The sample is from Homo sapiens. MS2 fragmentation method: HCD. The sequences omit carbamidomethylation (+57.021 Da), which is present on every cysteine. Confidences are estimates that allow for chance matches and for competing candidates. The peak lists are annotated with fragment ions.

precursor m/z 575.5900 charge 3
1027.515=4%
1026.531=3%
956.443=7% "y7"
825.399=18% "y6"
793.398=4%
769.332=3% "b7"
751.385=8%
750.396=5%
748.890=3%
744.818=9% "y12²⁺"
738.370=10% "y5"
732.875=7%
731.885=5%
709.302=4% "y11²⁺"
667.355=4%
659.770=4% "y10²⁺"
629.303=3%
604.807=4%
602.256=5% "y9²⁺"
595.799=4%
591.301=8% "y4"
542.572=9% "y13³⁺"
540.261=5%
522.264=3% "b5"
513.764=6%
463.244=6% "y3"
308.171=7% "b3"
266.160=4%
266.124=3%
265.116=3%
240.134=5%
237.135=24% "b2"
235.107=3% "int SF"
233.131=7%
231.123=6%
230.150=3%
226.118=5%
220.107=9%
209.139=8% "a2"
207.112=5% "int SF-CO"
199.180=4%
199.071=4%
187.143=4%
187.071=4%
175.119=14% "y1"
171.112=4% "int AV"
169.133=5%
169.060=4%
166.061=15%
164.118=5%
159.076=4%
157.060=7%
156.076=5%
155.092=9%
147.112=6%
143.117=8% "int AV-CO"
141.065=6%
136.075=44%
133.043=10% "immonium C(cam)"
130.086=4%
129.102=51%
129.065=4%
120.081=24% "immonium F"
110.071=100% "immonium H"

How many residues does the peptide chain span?
14 residues long.

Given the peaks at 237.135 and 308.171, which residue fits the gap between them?
The two peaks differ by 71.036; this matches alanine (A), residue mass 71.037.

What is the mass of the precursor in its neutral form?
With 1.00728 as the proton mass, (m/z − 1.00728) × 3 = 1723.748 Da.

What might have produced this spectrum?
VHAVDSCMSFQCKR
Reliability: very likely
Could also be: none close